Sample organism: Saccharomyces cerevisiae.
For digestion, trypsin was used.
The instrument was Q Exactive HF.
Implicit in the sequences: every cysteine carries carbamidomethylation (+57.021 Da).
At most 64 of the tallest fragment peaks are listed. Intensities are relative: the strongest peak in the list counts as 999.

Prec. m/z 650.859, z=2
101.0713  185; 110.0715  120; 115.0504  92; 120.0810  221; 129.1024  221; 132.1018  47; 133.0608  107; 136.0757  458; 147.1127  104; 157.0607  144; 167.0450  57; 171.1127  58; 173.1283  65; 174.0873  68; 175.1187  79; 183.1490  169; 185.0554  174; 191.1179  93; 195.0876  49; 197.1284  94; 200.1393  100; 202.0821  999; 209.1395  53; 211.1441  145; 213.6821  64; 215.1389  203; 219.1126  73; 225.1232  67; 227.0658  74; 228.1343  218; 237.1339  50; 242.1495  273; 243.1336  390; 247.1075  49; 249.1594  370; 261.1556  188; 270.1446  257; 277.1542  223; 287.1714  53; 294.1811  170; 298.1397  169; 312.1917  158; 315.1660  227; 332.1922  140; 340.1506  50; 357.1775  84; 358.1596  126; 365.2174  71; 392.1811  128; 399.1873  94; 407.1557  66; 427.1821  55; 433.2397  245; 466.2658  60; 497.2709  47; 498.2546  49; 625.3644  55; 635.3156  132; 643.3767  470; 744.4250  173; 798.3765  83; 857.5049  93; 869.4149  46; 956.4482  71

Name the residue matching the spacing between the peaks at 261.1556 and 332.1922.
That is a gap of 71.0366, so it matches alanine (A) (residue mass 71.0371).

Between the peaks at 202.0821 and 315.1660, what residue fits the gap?
Subtraction gives 113.0839, which matches the residue mass of leucine or isoleucine (L/I) (113.0841).

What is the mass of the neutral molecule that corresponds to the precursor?
The expression (m/z − 1.00728) × 2 evaluates to 1299.703 Da.

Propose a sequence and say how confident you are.
SNLEITPLTANK - near certain

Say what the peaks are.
{"129.1024": "y1-H2O", "147.1127": "y1", "174.0873": "a2", "185.0554": "b2-NH3", "202.0821": "b2", "261.1556": "y2", "287.1714": "a3", "294.1811": "internal ITP-H2O", "298.1397": "b3-NH3", "312.1917": "internal ITP", "315.1660": "b3", "332.1922": "y3", "357.1775": "internal NLE", "427.1821": "b4-NH3", "433.2397": "y4", "497.2709": "internal PLTAN", "625.3644": "y6-H2O", "643.3767": "y6", "744.4250": "y7", "857.5049": "y8"}

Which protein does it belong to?
Alpha-agglutinin (SAG1, P20840), residues 28 to 39.